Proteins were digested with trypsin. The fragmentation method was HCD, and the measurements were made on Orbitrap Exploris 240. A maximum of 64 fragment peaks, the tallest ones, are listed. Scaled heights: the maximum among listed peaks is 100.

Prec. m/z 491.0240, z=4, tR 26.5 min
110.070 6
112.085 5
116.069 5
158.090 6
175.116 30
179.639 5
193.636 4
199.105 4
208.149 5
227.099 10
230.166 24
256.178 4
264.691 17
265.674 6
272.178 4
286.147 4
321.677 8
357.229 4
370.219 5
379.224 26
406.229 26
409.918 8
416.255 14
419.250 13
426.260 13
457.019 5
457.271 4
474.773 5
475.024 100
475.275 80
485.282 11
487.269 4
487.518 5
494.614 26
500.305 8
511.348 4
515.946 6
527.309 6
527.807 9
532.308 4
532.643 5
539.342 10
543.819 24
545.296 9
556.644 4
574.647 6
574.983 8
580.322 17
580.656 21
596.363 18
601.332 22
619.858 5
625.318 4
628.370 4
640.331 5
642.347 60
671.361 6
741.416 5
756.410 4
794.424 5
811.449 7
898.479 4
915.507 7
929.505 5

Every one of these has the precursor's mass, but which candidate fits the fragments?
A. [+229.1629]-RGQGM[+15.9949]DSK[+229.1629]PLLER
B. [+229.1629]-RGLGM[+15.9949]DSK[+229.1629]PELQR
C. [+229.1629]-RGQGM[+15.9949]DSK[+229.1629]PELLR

(B)

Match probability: 99%
Assignments: 175.116 [y1] | 416.255 [y3] | 545.296 [y4] | 642.347 [y5] | 321.677 [y5 2+] | 500.305 [y6 2+] | 543.819 [y7 2+] | 601.332 [y8 2+] | 193.636 [b1 2+] | 515.946 [b10 3+] | 158.090 [y1-NH3] | 286.147 [y2-NH3] | 625.318 [y5-NH3] | 426.260 [b2-NH3] | 539.342 [b3-NH3] | 596.363 [b4-NH3] | 811.449 [b6-CH4SO] | 898.479 [b7-CH4SO] | 475.024 [parent-CH4SO 4+] | 112.085 [imm. R-NH3] | 230.166 [intact tag] | 475.275 [parent-CH4SO 4+ isotope]